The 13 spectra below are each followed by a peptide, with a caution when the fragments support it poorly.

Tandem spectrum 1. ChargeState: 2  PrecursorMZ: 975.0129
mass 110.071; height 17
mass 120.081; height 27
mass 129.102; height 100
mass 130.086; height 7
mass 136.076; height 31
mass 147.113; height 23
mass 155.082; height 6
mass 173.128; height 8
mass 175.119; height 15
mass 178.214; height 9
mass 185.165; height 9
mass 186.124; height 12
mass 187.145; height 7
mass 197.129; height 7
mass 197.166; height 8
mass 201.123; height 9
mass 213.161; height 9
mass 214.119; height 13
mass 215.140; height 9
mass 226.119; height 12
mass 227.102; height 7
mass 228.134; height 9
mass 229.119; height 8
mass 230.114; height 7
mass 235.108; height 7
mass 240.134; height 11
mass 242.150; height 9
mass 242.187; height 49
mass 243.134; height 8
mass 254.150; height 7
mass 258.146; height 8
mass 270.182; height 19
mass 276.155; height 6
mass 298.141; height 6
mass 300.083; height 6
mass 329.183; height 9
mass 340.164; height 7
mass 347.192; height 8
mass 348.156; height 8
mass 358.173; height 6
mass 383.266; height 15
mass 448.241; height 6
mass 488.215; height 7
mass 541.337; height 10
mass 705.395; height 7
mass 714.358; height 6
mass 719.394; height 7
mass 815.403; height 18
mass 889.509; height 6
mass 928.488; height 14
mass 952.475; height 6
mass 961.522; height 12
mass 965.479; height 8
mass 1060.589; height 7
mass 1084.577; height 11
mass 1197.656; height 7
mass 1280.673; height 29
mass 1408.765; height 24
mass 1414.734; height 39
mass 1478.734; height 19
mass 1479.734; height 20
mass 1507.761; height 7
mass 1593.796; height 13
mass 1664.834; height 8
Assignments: nothing assigned
Hits: no reliable match

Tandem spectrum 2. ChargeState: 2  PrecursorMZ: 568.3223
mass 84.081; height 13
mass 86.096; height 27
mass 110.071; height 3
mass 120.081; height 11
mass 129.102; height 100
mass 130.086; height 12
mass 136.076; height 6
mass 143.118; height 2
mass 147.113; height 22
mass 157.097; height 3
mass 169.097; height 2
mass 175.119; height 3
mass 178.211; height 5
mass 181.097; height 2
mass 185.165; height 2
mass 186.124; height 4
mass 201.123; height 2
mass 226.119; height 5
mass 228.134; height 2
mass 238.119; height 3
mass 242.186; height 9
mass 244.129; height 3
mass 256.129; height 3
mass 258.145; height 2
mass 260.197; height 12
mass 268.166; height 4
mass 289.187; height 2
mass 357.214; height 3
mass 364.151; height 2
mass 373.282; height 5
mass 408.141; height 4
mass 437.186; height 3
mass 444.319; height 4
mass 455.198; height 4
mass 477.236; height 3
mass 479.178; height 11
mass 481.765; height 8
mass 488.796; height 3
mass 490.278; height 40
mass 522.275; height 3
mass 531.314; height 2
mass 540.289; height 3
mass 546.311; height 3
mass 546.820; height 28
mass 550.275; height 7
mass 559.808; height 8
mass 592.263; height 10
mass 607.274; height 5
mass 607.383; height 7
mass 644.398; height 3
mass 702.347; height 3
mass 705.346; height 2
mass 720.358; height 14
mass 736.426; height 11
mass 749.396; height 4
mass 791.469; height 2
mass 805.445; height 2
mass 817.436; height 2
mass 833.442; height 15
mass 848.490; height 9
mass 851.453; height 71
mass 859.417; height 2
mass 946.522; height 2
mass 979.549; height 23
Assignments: [(84.081, "immonium K-NH3"), (86.096, "immonium L/I"), (129.102, "y1-H2O"), (130.086, "y1-NH3"), (136.076, "immonium Y"), (147.113, "y1"), (242.186, "y2-H2O"), (244.129, "int. KD"), (260.197, "y2"), (364.151, "int. EYA"), (373.282, "y3"), (408.141, "int. DEY"), (444.319, "y4"), (477.236, "int. EYAL"), (479.178, "int. DEYA"), (481.765, "y8-NH3^2"), (490.278, "y8^2"), (607.383, "y5"), (736.426, "y6"), (833.442, "y7-H2O"), (851.453, "y7"), (979.549, "y8")]
Hits:
1. (+42.01)-IKDEYALIK isolated at M+1 [fairly high, 90%]
PTMs: acetylation on the N-terminus
Elemental formula: C53H87N11O16

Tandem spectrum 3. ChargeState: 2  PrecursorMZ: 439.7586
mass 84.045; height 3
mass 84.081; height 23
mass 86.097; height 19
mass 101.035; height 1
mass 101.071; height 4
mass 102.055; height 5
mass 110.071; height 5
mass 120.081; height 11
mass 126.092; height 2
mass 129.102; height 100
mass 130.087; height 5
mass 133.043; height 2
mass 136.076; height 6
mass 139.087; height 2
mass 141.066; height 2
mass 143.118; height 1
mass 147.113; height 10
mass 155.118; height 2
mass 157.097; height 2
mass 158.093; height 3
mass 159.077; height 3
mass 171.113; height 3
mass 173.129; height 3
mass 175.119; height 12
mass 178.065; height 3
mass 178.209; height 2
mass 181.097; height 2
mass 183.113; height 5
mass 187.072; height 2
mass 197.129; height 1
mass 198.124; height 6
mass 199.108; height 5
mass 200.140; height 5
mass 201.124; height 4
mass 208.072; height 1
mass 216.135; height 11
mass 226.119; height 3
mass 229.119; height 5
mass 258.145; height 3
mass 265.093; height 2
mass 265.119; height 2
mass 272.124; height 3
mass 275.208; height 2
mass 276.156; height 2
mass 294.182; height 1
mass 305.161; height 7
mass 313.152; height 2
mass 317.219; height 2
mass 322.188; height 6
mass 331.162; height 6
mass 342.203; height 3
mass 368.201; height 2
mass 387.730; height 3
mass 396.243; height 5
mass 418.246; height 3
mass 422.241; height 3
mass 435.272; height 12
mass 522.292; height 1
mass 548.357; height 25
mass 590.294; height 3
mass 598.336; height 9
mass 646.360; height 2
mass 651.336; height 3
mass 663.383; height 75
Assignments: nothing assigned
Hits: unknown

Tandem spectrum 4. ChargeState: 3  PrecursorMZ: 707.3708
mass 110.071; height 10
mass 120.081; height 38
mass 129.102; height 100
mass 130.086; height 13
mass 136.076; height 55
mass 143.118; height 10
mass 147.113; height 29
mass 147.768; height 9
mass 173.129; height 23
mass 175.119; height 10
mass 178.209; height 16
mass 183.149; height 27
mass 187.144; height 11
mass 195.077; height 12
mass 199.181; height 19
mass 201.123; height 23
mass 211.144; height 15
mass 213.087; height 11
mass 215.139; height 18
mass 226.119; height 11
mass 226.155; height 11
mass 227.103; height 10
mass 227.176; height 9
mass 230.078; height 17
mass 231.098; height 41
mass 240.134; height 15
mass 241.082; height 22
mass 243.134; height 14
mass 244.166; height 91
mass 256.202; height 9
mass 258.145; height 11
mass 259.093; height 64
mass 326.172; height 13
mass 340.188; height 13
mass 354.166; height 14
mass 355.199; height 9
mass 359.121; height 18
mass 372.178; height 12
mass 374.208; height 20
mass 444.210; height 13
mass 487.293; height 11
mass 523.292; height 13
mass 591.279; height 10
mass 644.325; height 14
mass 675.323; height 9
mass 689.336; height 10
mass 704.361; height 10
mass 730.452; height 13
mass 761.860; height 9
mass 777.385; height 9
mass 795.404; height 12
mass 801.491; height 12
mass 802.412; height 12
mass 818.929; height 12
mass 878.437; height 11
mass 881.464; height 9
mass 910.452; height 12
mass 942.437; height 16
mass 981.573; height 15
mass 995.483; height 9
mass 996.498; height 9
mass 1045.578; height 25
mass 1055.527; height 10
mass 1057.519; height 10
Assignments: nothing assigned
Hits: unidentified

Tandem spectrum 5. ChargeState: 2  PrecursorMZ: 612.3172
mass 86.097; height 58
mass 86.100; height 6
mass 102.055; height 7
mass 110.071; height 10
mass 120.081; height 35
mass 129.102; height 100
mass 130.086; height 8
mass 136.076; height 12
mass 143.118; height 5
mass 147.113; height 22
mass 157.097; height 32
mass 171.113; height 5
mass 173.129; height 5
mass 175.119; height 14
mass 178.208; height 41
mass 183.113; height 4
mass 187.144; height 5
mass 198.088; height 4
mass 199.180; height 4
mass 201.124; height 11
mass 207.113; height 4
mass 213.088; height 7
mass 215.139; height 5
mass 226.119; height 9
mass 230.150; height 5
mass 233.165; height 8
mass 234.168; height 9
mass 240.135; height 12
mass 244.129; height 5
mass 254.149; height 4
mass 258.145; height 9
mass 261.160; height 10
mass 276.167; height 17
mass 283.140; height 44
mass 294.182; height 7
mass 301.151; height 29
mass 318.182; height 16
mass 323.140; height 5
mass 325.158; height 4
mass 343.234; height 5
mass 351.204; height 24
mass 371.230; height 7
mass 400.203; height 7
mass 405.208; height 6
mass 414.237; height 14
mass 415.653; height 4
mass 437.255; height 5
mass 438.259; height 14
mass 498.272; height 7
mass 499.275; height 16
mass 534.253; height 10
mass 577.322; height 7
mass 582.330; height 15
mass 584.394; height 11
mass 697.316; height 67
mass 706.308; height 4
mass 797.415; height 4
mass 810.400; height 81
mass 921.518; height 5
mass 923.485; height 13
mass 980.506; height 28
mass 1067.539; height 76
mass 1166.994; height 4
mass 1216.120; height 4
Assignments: [(86.097, "immonium L/I"), (102.055, "immonium E"), (136.076, "immonium Y"), (240.135, "int. GSI-H2O"), (258.145, "int. GSI"), (318.182, "y2"), (371.230, "int. GSII"), (405.208, "y3"), (534.253, "y4"), (697.316, "y5"), (810.400, "y6"), (923.485, "y7"), (1067.539, "y9")]
Hits:
1. (+42.01)-LGSIIYESWI isolated at M+1 [fairly high, 90%]
PTMs: acetylation on the N-terminus
Elemental formula: C59H87N11O17

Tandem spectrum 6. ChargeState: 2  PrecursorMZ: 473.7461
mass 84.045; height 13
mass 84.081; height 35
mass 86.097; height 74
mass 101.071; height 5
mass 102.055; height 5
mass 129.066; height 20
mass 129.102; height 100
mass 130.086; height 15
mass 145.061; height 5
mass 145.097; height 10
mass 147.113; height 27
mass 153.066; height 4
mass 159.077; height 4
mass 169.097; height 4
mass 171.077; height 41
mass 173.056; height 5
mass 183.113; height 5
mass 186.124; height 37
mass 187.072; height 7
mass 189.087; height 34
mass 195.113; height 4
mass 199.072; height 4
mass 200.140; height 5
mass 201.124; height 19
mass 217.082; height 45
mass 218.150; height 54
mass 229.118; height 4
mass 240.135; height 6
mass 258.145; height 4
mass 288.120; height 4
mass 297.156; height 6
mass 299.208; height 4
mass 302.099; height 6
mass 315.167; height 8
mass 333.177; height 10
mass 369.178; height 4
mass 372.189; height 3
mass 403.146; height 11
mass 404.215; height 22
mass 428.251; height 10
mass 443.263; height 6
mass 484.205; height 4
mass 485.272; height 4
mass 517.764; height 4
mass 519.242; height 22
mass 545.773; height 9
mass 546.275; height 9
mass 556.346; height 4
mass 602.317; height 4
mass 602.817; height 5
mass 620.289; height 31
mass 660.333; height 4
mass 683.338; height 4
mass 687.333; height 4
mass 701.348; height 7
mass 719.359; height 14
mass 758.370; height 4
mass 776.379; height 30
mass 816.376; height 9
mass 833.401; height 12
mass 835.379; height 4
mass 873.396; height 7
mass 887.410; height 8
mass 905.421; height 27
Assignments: [(84.081, "immonium K-NH3"), (86.097, "immonium L/I"), (129.102, "y1-H2O"), (130.086, "y1-NH3"), (147.113, "y1"), (315.167, "y3-H2O"), (333.177, "y3"), (404.215, "y4"), (428.251, "b4"), (519.242, "y5")]
Hits:
1. KIAN(+0.98)N(+0.98)AAN(+0.98)K [fairly high, 90%]
2. KIAN(+0.98)N(+0.98)AN(+0.98)AK [very low, 10%]
Two adjacent residues could be the other way round.
PTMs: deamidation on N4, deamidation on N5 and deamidation on N8
Elemental formula: C39H67N11O16
Mass error: +1.0 ppm

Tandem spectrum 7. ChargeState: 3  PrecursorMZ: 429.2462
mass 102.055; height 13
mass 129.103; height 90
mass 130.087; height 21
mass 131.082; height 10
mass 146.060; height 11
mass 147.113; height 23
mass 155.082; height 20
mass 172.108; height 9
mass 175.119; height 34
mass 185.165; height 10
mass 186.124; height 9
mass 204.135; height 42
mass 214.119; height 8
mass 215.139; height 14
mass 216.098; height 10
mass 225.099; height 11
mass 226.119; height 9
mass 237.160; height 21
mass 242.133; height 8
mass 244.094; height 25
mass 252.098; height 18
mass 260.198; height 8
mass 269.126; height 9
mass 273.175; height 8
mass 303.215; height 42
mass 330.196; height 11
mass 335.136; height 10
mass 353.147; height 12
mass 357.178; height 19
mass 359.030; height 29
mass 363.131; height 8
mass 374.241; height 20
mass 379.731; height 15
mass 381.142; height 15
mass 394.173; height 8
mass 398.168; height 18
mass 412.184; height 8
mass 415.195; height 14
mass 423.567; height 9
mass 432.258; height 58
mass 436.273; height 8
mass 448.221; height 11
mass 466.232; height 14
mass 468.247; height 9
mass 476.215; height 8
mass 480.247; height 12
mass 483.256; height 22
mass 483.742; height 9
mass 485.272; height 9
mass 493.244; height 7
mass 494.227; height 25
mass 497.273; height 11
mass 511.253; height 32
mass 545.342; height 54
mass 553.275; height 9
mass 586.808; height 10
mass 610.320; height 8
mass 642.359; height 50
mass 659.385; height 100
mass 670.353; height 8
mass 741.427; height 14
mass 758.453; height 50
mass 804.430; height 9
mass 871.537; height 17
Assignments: [(102.055, "immonium E"), (175.119, "y1"), (186.124, "int. VN-CO"), (214.119, "int. VN"), (273.175, "y4^2"), (303.215, "y2"), (330.196, "y5^2"), (357.178, "int. NLE"), (379.731, "y6^2"), (423.567, "parent-NH3^3"), (432.258, "y3"), (436.273, "y7^2"), (483.256, "b8-H2O^2"), (483.742, "b8-NH3^2"), (485.272, "int. NLEK"), (545.342, "y4"), (642.359, "y5-NH3"), (659.385, "y5"), (741.427, "y6-NH3"), (758.453, "y6"), (871.537, "y7")]
Hits:
1. (+42.01)-KN(+0.98)EIVNLEKR [fairly high, 85%]
PTMs: acetylation on the N-terminus and deamidation on N2
Elemental formula: C55H96N16O19
Mass error: +10.1 ppm

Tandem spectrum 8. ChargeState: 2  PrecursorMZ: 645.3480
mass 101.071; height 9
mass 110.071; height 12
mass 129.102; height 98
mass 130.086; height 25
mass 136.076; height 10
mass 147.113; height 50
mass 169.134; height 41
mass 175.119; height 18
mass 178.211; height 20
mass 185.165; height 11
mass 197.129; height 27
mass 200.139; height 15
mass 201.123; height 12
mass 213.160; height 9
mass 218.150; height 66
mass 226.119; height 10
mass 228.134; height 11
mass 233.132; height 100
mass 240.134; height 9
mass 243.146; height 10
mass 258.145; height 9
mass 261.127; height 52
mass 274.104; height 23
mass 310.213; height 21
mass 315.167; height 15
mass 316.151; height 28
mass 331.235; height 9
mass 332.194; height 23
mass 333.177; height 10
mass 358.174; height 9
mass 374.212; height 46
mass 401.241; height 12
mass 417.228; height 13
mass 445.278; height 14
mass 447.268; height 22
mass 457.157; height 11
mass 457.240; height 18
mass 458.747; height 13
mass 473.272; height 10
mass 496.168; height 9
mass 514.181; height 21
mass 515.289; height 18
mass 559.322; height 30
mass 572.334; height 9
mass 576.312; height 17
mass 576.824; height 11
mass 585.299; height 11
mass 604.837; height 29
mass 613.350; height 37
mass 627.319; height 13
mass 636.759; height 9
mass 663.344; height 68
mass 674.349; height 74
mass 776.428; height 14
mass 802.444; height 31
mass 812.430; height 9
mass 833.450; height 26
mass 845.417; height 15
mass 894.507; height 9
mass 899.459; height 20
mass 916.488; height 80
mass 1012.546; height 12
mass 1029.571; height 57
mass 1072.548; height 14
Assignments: [(129.102, "y1-H2O"), (130.086, "y1-NH3"), (147.113, "y1"), (197.129, "b2-CH4SO"), (200.139, "y2-H2O"), (201.123, "y2-NH3"), (218.150, "y2"), (228.134, "int. LN"), (233.132, "a2"), (243.146, "int. NK"), (261.127, "b2"), (310.213, "b3-CH4SO"), (315.167, "y3-NH3"), (332.194, "y3"), (358.174, "int. NKN(+0.98)"), (374.212, "b3"), (445.278, "y4"), (458.747, "y8^2"), (515.289, "y9^2"), (559.322, "y5"), (613.350, "parent-CH4SO^2"), (674.349, "y6"), (802.444, "y7"), (845.417, "b7"), (894.507, "b8-CH4SO"), (899.459, "y8-NH3"), (916.488, "y8"), (1012.546, "y9-NH3"), (1029.571, "y9"), (1072.548, "b9")]
Hits:
1. M(+15.99)LLNKN(+0.98)NLNAK [medium, 75%]
2. M(+15.99)LLNKNN(+0.98)LNAK [very low, 20%]
The peaks do not settle the modification site.

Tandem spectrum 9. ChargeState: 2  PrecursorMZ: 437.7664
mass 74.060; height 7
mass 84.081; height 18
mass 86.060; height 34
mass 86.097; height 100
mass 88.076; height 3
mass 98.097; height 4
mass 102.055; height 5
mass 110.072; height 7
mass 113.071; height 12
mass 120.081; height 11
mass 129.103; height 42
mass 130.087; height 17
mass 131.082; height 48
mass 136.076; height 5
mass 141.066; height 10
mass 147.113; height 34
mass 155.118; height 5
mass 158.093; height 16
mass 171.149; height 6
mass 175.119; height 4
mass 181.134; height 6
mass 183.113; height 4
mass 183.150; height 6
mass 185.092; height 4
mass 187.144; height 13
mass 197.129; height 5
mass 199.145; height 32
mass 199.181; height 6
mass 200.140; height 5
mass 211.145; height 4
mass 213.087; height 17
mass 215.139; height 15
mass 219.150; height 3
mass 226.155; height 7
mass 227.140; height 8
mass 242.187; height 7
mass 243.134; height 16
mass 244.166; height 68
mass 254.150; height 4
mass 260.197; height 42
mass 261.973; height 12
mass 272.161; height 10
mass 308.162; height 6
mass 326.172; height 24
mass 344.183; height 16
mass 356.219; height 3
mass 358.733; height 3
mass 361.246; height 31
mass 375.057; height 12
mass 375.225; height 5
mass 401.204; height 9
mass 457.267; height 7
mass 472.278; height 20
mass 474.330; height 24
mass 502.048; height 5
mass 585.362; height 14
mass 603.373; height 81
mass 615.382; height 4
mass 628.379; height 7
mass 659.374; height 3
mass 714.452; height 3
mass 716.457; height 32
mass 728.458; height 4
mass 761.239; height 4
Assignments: [(74.060, "immonium T"), (84.081, "immonium K-NH3"), (86.097, "immonium L/I"), (102.055, "immonium E"), (129.103, "y1-H2O"), (130.087, "y1-NH3"), (147.113, "y1"), (187.144, "int. IT-CO"), (197.129, "int. IT-H2O"), (215.139, "int. IT"), (242.187, "y2-H2O"), (243.134, "int. EI"), (244.166, "a2"), (254.150, "b2-H2O"), (260.197, "y2"), (272.161, "b2"), (326.172, "int. TEI-H2O"), (344.183, "int. TEI"), (361.246, "y3"), (401.204, "b3"), (457.267, "int. EITI"), (474.330, "y4"), (585.362, "y5-H2O"), (603.373, "y5")]
Hits:
1. (+42.01)-KTEITIK [high, 99%]
PTMs: acetylation on the N-terminus
Elemental formula: C39H71N9O13
Mass error: +1.3 ppm

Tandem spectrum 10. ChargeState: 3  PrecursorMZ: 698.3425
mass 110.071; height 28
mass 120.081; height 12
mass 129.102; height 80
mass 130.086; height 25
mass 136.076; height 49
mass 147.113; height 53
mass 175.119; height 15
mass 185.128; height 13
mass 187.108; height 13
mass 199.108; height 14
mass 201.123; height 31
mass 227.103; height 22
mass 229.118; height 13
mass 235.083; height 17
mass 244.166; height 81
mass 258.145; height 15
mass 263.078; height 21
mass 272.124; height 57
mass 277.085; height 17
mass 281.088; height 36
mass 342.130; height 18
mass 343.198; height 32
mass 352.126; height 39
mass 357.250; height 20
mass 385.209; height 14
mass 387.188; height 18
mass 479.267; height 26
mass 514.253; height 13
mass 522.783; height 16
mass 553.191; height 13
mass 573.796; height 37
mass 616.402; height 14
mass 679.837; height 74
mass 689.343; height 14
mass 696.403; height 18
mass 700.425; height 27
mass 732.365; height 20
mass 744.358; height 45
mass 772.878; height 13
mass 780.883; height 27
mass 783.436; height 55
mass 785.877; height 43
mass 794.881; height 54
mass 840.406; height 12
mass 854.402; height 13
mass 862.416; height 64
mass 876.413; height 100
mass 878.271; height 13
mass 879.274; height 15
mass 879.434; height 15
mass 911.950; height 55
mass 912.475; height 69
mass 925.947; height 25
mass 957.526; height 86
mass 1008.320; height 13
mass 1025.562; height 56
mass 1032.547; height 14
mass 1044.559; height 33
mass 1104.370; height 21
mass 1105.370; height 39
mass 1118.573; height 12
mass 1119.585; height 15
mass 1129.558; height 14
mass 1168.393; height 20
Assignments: nothing assigned
Hits: no confident match

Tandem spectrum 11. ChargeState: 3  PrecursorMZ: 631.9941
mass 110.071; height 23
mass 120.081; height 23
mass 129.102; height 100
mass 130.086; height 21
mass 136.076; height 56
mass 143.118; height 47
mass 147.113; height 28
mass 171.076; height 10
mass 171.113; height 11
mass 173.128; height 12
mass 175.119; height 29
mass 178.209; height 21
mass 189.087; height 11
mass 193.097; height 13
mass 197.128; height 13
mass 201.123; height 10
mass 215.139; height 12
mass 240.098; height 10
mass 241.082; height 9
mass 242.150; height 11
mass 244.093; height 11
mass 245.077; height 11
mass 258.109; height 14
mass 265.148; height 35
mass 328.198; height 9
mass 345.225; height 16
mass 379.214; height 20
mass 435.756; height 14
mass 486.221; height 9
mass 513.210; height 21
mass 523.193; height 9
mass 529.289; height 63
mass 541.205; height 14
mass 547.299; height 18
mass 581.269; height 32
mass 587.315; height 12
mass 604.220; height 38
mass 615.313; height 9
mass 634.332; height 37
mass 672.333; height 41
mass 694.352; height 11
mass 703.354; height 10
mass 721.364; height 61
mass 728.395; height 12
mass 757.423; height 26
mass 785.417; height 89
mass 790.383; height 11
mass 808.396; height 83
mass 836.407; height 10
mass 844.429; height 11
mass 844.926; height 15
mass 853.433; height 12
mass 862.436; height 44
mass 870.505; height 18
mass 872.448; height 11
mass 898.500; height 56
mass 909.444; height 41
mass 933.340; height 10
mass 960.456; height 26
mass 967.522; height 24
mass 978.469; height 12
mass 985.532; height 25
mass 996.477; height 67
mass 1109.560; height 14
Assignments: [(143.118, "a2"), (171.076, "int. ST-H2O"), (171.113, "b2"), (173.128, "int. LS-CO"), (175.119, "y1"), (189.087, "int. ST"), (201.123, "int. LS"), (328.198, "y3-NH3"), (345.225, "y3"), (529.289, "y4-H2O"), (547.299, "y4"), (587.315, "b11^2"), (634.332, "y5"), (672.333, "b6"), (703.354, "y6-H2O"), (721.364, "y6"), (757.423, "a7"), (785.417, "b7"), (790.383, "y7-H2O"), (808.396, "y7"), (853.433, "y15-H2O^2"), (862.436, "y15^2"), (870.505, "a8"), (898.500, "b8"), (909.444, "y8"), (967.522, "b9-H2O"), (978.469, "y9-H2O"), (985.532, "b9"), (996.477, "y9"), (1109.560, "y10")]
Hits:
1. GLSEREILSTSSSW(+15.99)GLR [high, 99%]
PTMs: oxidation on W14
Elemental formula: C80H132N24O29
Mass error: +0.7 ppm

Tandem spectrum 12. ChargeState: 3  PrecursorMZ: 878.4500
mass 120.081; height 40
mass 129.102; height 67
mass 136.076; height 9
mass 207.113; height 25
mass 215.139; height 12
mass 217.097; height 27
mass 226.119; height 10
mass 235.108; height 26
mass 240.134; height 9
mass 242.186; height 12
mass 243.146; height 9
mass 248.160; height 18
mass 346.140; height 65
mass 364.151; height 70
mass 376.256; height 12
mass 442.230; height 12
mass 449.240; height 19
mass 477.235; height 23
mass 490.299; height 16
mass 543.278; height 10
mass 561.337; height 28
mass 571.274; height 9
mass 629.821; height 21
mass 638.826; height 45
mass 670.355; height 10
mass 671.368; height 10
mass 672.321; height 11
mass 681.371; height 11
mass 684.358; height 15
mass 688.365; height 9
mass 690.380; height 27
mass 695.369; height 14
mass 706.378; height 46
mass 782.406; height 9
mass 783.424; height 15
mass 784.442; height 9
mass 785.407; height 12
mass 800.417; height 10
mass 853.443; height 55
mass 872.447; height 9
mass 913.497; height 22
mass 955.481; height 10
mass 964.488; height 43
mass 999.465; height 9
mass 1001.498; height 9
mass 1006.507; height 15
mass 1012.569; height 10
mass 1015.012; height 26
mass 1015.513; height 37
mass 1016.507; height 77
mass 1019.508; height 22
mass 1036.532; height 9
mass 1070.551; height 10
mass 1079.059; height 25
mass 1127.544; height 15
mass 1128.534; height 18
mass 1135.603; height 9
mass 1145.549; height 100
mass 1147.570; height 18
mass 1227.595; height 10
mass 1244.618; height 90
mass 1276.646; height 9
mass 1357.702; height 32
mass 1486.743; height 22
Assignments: nothing assigned
Hits: no reliable match

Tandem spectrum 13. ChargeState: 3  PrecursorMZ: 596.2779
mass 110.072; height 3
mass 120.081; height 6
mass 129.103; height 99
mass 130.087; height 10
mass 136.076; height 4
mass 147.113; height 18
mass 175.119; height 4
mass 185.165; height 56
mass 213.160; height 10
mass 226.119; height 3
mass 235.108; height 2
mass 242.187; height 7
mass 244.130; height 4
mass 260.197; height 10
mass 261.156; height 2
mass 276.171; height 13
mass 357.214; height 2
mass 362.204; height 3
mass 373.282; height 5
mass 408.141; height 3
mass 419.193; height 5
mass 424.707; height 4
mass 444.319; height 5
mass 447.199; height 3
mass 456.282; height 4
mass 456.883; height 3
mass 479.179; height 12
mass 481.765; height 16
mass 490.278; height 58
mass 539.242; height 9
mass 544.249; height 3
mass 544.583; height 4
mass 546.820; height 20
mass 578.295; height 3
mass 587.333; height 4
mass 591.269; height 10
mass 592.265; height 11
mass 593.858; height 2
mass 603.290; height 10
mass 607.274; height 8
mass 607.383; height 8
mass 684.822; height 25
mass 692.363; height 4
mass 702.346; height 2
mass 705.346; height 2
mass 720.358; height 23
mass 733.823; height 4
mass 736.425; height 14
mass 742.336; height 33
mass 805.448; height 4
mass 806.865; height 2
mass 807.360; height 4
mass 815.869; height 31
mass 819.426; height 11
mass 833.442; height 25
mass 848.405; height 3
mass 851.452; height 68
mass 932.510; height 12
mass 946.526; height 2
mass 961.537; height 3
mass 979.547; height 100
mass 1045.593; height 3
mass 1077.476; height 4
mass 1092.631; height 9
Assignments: [(129.103, "y1-H2O"), (130.087, "y1-NH3"), (136.076, "immonium Y"), (147.113, "y1"), (235.108, "b2"), (242.187, "y2-H2O"), (260.197, "y2"), (373.282, "y3"), (408.141, "int. EYD"), (444.319, "y4"), (479.179, "int. EYDA"), (481.765, "y8-NH3^2"), (490.278, "y8^2"), (833.442, "y7-H2O"), (851.452, "y7"), (961.537, "y8-H2O"), (979.547, "y8")]
Hits:
1. AYKY(+79.97)SN(+0.98)KEYDALIK [medium, 75%]
2. AYKYS(+79.97)N(+0.98)KEYDALIK [very low, 5%]
The peaks do not settle the modification site.

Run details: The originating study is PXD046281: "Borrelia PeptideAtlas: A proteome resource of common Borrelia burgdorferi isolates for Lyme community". Material from Borreliella burgdorferi was analysed. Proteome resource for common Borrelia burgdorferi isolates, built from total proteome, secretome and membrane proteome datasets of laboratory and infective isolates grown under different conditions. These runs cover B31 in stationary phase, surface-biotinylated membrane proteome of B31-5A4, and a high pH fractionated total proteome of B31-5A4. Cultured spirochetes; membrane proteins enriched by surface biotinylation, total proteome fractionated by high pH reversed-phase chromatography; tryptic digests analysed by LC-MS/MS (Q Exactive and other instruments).